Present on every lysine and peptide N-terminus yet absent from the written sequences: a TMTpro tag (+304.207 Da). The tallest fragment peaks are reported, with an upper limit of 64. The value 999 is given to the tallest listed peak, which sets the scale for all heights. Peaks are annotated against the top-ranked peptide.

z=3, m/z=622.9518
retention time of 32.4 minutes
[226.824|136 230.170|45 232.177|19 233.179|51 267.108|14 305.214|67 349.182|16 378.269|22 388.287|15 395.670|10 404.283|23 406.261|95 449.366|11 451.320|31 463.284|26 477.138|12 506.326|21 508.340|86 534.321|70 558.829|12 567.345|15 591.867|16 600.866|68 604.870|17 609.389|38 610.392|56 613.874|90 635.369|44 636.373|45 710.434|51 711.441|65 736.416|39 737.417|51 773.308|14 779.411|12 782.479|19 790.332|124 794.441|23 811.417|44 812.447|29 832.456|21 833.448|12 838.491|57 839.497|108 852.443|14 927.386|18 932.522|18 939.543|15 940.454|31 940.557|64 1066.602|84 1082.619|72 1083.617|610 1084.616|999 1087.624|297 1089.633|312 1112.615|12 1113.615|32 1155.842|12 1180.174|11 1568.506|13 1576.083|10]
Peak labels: y3 (349.182); y7 (790.332); y7++ (395.670); y8 (927.386); b1 (404.283); b2 (567.345); b4 (811.417); b5 (940.454); y7-NH3 (773.308); cleaved tag (305.214)
Peptide call: VYEDEHPNDDSSR
Assignment confidence: 90%
Mods: only the fixed ones | Molecular formula: C71[13C]7H116N20[15N]2O31 | Explained intensity: 8% | Bond coverage: 6 of 12 | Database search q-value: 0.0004 | Order taken from the database: E3-D4, P7-D10, S11-R13
Probably co-isolated: TGATTGK [z=2] - y1 (451.320); b2 (463.284); y2 (508.340); b3 (534.321); y3 (609.389); b4 (635.369); y4 (710.434); b5 (736.416); y6 (838.491)

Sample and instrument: Digestion was done with trypsin. The data come from Orbitrap Fusion Lumos.